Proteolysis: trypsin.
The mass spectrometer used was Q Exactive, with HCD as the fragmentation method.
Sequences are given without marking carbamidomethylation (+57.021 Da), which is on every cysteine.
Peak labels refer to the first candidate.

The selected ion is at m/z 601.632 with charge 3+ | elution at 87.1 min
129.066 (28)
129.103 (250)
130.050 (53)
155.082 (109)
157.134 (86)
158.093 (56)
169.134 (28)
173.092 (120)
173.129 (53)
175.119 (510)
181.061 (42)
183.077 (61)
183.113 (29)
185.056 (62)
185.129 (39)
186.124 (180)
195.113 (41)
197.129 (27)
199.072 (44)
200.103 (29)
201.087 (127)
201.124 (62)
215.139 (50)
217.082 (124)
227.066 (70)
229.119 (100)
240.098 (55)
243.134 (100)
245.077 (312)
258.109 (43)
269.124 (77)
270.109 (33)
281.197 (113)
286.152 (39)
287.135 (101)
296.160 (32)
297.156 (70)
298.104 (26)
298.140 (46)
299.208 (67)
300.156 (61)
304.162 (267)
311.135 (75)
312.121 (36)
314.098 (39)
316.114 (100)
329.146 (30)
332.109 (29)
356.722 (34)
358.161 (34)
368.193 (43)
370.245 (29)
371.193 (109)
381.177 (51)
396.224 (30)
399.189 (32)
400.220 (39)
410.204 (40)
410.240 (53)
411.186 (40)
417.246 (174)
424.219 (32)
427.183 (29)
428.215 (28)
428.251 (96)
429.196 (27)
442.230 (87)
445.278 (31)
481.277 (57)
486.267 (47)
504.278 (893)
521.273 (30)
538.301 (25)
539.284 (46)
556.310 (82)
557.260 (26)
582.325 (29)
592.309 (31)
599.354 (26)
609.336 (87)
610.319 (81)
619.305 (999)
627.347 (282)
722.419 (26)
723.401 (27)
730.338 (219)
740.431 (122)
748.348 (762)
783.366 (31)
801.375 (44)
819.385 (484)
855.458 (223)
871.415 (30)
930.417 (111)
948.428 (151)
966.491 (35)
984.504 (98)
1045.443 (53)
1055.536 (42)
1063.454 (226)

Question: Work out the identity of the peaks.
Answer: y5 at 619.31 | y4 at 504.28 | y6 at 748.35 | y1 at 175.12 | y7 at 819.39 | internal DE at 245.08 | b6 at 627.35 | y2 at 304.16 | y9 at 1063.45 | b8 at 855.46 | y6-H2O at 730.34 | b2 at 186.12 | y3 at 417.25 | y8 at 948.43 | internal EA at 201.09 | internal DE-CO at 217.08 | b7 at 740.43 | internal EA-CO at 173.09 | b3-H2O at 281.20 | y8-H2O at 930.42 | internal LEQ at 371.19 | y2-NH3 at 287.14 | internal DEA at 316.11 | internal LE at 243.13 | internal LD at 229.12 | b9 at 984.50 | b4 at 428.25 | b6-H2O at 609.34 | internal LEQA at 442.23 | internal AL-CO at 157.13 | b5 at 556.31 | b6-NH3 at 610.32 | internal EQA-H2O at 311.14 | internal DE-H2O at 227.07 | b3 at 299.21 | internal SL at 201.12 | internal ALD at 300.16 | internal EA-H2O at 183.08 | y1-NH3 at 158.09 | internal EQ-H2O at 240.10 | internal SL-CO at 173.13 | b4-H2O at 410.24 | y9-H2O at 1045.44 | internal LE-CO at 215.14 | y4-H2O at 486.27 | b5-NH3 at 539.28 | y7-H2O at 801.38 | internal EQ at 258.11 | b10 at 1055.54 | y3-NH3 at 400.22 | internal AL at 185.13 | internal EDS-H2O at 314.10 | y2-H2O at 286.15 | b9-H2O at 966.49 | internal LDE at 358.16 | internal EQA at 329.15 | internal SL-H2O at 183.11 | internal EDS at 332.11 | internal QA at 200.10 | internal QALD at 428.22 | internal ALDE at 429.20 | b7-NH3 at 723.40 | a6 at 599.35 | internal DEA-H2O at 298.10 | b7-H2O at 722.42 | b5-H2O at 538.30

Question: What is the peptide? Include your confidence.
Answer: GKLEQALDEAEDSLER
Confidence: secure
Lower-ranked matches: none

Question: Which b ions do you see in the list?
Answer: b2, b3, b4, b5, b6, b7, b8, b9 and b10.

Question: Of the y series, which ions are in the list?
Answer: y1, y2, y3, y4, y5, y6, y7, y8 and y9.